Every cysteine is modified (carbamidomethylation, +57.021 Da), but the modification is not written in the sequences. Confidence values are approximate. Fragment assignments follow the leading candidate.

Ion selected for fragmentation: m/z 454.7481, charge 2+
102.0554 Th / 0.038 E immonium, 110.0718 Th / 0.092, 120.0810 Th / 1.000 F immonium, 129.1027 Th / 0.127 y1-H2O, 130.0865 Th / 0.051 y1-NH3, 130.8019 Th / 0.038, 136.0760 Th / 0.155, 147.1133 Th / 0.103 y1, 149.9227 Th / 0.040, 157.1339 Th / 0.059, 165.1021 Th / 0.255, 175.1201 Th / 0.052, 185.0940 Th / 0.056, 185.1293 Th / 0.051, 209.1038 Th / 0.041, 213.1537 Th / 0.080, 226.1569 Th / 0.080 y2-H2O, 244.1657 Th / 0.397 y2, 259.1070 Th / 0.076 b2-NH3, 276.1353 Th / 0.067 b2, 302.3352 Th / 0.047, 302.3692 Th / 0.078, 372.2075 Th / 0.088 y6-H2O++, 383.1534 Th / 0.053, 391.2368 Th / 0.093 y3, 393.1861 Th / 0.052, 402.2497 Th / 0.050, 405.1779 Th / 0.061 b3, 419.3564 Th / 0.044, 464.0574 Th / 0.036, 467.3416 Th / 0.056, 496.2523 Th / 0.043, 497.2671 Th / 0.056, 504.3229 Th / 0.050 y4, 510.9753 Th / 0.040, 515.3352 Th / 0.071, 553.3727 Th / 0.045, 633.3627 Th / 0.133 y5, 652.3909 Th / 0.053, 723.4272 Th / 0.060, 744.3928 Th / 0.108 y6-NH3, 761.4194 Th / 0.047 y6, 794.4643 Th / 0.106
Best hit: FQEIFPK (confidence 99%)
Modified residues: none
Chemical formula: C45H65N9O11
Monoisotopic mass: 907.4804 Da
Backbone bonds with an ion: 6 of 6
Protein's organism: Saccharomyces cerevisiae
Measured neutral mass: 907.482 Da

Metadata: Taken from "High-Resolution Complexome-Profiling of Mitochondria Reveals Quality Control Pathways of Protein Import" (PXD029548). Material from Saccharomyces cerevisiae was analysed. Conditions of this sample: material: isolated mitochondria; extract: digitonin-solubilised protein complexes, blue native gel slice; fraction: gel slice 113. Enzyme used for proteolysis: trypsin. The data come from Orbitrap Exploris 480.